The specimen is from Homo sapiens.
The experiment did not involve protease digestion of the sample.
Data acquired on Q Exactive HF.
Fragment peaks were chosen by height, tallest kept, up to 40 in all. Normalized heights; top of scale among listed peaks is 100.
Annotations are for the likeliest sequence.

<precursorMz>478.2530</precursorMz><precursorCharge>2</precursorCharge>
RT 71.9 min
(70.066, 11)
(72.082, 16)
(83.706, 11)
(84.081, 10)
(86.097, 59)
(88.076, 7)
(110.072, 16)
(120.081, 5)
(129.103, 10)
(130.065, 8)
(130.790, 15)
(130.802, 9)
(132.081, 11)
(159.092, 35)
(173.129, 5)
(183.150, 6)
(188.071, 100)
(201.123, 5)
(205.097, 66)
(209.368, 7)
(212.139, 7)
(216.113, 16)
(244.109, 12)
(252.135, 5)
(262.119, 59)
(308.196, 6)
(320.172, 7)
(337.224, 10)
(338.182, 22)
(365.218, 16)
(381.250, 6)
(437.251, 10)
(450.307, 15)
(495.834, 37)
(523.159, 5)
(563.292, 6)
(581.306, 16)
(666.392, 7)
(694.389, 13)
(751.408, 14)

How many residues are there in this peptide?
A total of 9 residues.

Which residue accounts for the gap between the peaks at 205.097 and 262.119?
The two peaks differ by 57.022; this matches glycine (G), residue mass 57.021.

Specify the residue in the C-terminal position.
Residue: tryptophan (W).

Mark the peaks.
205.097: y1
262.119: y2
201.123: b2
338.182: b3
437.251: b4
581.306: b6
694.389: b7
751.408: b8
244.109: y2-H2O
320.172: b3-H2O
563.292: b6-H2O
173.129: a2
666.392: a7
72.082: immonium V
86.097: immonium L/I
110.072: immonium H
159.092: immonium W

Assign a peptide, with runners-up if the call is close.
{"LSHVSGLGW": "99%"}

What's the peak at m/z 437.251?
Peak at m/z 437.251, assigned b4: the first 4 residues (LSHV), charge 1+.

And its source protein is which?
Dehydrogenase/reductase SDR family member 1 (DHRS1, Q96LJ7), residues 282 to 290.

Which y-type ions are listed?
y1 and y2.

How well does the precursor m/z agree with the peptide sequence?
Error in ppm: -0.9 (calculated m/z 478.2534).